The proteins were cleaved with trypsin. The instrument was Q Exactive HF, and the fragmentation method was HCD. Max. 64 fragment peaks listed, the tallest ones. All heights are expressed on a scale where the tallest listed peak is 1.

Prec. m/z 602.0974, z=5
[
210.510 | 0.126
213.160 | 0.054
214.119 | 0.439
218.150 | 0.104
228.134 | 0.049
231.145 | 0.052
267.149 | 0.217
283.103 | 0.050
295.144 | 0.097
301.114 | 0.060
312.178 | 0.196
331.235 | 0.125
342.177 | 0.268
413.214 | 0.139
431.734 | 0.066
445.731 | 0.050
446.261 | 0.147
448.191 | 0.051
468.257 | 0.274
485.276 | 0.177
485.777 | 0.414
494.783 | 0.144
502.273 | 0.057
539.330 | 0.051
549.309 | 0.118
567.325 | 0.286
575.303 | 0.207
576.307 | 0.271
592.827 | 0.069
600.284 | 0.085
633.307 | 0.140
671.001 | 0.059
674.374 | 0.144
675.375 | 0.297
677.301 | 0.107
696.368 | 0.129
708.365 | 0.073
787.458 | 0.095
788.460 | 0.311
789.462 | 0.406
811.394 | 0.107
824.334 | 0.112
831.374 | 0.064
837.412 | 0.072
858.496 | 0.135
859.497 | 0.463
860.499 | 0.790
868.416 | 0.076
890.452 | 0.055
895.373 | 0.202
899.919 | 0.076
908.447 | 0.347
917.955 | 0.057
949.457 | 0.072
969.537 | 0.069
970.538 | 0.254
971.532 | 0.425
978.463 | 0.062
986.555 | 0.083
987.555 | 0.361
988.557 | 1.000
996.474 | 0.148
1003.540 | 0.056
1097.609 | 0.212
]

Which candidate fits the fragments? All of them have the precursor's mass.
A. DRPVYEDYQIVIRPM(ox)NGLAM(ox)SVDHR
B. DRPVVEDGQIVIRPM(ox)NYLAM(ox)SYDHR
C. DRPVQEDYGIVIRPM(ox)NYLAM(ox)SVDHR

B: DRPVVEDGQIVIRPM(ox)NYLAM(ox)SYDHR. Looking at matched b and y ions, we get 3 for A, 16 for B and 4 for C.

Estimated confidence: 0.99
Fragment assignments:
- 312.178: y2
- 677.301: y5
- 824.334: y6
- 895.373: y7
- 448.191: y7(2+)
- 899.919: y14(2+)
- 600.284: y14(3+)
- 949.457: y15(2+)
- 633.307: y15(3+)
- 671.001: y16(3+)
- 468.257: b4
- 567.325: b5
- 696.368: b6
- 811.394: b7
- 868.416: b8
- 996.474: b9
- 831.374: y7-CH4SO
- 549.309: b5-H2O
- 978.463: b9-H2O
- 539.330: a5